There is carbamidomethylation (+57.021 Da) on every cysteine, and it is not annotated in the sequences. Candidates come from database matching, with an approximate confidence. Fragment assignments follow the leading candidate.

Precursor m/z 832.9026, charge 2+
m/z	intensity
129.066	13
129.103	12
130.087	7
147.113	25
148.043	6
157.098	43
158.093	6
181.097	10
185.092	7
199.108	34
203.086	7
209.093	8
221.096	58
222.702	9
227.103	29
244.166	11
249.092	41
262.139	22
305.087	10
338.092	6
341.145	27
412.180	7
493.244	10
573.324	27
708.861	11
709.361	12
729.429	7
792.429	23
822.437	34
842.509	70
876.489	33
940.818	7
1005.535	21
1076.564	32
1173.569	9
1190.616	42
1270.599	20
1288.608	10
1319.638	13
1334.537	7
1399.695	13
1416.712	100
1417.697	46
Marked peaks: 147.113: y1 +K, 262.139: y2 +D, 573.324: y5 +PTL, 729.429: y6 +R, 876.489: y7 +F, 1005.535: y8 +E, 1076.564: y9 +A, 1190.616: y10 +N, 1319.638: y11 +E, 1416.712: y12 +P, 708.861: y12(2+), 249.092: b2 +M[Oxidation]T, 129.103: y1-H2O, 130.087: y1-NH3, 1173.569: y10-NH3, 1399.695: y12-NH3, 185.092: b2-CH4SO, 221.096: a2, 181.097: int(TP-H2O), 199.108: int(TP), 209.093: int(PE-H2O), 227.103: int(PE), 341.145: int(PEN), 412.180: int(PENA), 709.361: y12(2+) M+1
Peptide: M[Oxidation]TPENAEFRPTLDK
Estimated confidence: almost certain
Monoisotopic mass: 1663.7876 Da
Intensity explained: 64%
Cleavages seen: 10 of 13
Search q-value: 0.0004
Source protein: Hemerythrin-like domain-containing protein (SMACR_07679, A0A8S8ZVJ3)
Protein positions: 133-146
Observed mass: 1663.791 Da
Residues the ladder does not order: M1-T2, P10-L12

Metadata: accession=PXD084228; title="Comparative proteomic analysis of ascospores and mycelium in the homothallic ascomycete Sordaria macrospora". In terms of species, the sample is from Sordaria macrospora. Sample details: genotype: wild type; medium: SWG medium. Enzyme: trypsin. Instrument and fragmentation method: Q Exactive HF, HCD.